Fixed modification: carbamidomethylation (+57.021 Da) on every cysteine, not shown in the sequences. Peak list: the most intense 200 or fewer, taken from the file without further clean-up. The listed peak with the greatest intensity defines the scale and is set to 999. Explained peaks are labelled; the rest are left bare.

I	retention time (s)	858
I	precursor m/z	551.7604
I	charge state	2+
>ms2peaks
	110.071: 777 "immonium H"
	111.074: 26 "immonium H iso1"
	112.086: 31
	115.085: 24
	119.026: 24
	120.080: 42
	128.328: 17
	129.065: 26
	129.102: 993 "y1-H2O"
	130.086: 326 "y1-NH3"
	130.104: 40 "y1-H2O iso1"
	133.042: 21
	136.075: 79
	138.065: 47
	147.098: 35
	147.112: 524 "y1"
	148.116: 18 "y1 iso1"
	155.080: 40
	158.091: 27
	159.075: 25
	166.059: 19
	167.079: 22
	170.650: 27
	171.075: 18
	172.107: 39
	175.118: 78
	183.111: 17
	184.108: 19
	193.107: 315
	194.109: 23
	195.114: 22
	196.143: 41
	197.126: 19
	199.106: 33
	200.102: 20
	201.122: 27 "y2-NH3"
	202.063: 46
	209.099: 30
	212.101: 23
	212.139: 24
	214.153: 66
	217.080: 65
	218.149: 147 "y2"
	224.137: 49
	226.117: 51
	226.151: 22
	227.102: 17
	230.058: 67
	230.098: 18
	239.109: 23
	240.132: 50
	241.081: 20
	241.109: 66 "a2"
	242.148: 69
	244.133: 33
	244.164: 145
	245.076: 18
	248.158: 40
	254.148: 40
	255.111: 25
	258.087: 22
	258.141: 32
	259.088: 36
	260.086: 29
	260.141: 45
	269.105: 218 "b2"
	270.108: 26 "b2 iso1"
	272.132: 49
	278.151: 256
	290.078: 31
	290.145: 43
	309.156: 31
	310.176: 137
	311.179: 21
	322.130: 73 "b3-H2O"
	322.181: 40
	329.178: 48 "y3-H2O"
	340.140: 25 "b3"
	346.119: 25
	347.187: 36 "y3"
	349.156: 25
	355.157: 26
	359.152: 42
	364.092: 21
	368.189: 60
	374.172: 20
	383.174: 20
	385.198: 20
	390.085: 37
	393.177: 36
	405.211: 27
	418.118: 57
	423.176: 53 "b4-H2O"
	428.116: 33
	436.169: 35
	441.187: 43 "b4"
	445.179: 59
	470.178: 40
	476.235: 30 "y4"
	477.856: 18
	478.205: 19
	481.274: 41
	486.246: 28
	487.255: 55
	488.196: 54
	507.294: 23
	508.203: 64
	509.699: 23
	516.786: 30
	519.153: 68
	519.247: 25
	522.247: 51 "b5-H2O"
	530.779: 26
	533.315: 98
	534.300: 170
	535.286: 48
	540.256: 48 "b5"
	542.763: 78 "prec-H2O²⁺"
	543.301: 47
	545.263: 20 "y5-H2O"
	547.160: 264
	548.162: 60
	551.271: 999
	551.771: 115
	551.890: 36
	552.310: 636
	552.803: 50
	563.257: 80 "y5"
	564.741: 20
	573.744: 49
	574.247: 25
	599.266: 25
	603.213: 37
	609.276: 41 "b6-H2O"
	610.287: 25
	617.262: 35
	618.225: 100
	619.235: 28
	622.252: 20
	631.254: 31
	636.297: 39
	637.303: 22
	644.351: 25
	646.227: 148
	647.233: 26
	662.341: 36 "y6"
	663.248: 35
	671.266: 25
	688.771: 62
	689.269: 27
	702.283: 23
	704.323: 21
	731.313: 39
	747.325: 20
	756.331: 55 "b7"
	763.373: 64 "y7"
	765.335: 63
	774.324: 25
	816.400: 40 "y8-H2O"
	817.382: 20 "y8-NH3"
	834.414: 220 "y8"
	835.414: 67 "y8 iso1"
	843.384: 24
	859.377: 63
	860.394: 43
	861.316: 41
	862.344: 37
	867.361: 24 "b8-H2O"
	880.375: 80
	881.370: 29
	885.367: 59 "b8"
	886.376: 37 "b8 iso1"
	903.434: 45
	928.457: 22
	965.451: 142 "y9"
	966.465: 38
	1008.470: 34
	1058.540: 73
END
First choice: HMATVSEEAK (confidence 99%)
Mods: none
Molecular formula: C45H75N13O17S
Calculated mass: 1101.5125 Da
Precursor mass error: -5.6 ppm
Intensity explained: 36%
Bond coverage: 9 of 9
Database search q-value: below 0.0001
Protein: BCL-6 corepressor-like protein 1 (BCORL1, Q5H9F3)
Species: Homo sapiens
Measured neutral mass: 1101.506 Da

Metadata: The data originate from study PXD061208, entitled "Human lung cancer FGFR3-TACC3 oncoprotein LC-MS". The sample is from Homo sapiens. Sample conditions: strain: A549; material: cell lysate immunoprecipitate; extract: anti-FLAG immunoprecipitation. Protein cleavage by trypsin. Instrument: Orbitrap Exploris 480; fragmentation: HCD.